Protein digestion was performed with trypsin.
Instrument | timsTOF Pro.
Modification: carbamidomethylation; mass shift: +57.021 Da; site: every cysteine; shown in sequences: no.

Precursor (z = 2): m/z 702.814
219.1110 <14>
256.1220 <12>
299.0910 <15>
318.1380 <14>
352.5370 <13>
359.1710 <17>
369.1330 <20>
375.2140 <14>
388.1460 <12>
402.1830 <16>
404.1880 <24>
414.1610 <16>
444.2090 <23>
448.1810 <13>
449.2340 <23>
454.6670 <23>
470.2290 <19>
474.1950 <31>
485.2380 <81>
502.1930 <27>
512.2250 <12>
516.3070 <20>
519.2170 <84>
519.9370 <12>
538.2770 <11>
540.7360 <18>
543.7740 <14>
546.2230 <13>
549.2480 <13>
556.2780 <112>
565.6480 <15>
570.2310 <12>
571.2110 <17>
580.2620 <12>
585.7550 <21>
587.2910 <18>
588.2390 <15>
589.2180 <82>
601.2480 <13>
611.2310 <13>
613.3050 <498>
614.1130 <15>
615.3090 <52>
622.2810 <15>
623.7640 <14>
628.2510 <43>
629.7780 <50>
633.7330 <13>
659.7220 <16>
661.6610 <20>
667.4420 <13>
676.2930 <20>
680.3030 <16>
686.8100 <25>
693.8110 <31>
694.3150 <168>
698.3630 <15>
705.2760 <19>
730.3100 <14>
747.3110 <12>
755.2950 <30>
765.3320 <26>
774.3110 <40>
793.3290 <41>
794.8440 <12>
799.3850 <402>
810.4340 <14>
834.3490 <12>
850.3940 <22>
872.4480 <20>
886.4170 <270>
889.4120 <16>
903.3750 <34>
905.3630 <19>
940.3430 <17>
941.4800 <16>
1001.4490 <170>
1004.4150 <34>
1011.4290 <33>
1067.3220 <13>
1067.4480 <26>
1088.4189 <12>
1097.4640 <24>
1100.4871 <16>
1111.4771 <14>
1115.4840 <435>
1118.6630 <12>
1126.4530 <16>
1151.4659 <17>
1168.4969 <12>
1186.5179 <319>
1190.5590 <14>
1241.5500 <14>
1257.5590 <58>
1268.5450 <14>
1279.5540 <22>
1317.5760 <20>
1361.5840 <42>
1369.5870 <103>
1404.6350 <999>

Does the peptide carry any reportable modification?
Modifications to report: none.

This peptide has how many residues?
12 amino acid residues.

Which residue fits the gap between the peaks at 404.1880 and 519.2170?
A gap of 115.0290 fits aspartate (D), residue mass 115.0269.

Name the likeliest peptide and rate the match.
FAANDSWGAFYR
Certainty: near certain
Alternatives: none

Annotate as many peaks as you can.
b2 (219.1110), internal ANDS (388.1460), b4 (404.1880), b5-NH3 (502.1930), b5 (519.2170), y4-H2O (538.2770), y4 (556.2780), b6-H2O (588.2390), b6-NH3 (589.2180), y5 (613.3050), precursor-H2O²⁺ (693.8110), b7-H2O (774.3110), y6 (799.3850), y7 (886.4170), y8 (1001.4490), b10 (1067.4480), y9-H2O (1097.4640), y9 (1115.4840), y10-H2O (1168.4969), y10 (1186.5179), y11 (1257.5590)

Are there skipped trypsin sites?
No.

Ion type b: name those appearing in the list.
b2, b4, b5 and b10.